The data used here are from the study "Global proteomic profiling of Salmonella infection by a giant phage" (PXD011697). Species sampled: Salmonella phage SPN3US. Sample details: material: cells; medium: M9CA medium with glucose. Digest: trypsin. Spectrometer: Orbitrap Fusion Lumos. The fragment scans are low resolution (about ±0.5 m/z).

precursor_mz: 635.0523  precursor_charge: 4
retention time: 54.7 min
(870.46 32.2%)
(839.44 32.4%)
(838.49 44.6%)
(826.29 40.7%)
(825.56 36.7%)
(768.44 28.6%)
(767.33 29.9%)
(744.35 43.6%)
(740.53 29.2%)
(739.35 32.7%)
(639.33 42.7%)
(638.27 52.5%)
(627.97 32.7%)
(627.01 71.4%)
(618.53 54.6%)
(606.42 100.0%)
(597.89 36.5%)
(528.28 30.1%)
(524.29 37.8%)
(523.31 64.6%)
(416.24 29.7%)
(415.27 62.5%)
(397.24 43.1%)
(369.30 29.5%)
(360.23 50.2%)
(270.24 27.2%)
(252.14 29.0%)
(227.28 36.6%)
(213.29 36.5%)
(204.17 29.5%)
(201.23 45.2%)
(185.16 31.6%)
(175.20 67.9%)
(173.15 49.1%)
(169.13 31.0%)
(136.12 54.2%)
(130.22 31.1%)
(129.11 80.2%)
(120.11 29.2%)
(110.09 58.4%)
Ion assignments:
175.20  y_1+
360.23  y_3+
523.31  y_4+
638.27  y_5+
767.33  y_6+
838.49  y_7+
415.27  b_3+
528.28  b_4+
397.24  b_3-H2O+
110.09  Imm-H
136.12  Imm-Y
Best hit: NYHIAETTADSKPATVAEDYANR, probability 0.90
Modified residues: none
Precursor mass error: -1.1 ppm
Intensity explained: 32%
Backbone bonds with an ion: 8 of 22
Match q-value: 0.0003
Order not shown by the fragments: N1-H3, A5-V16, A21-N22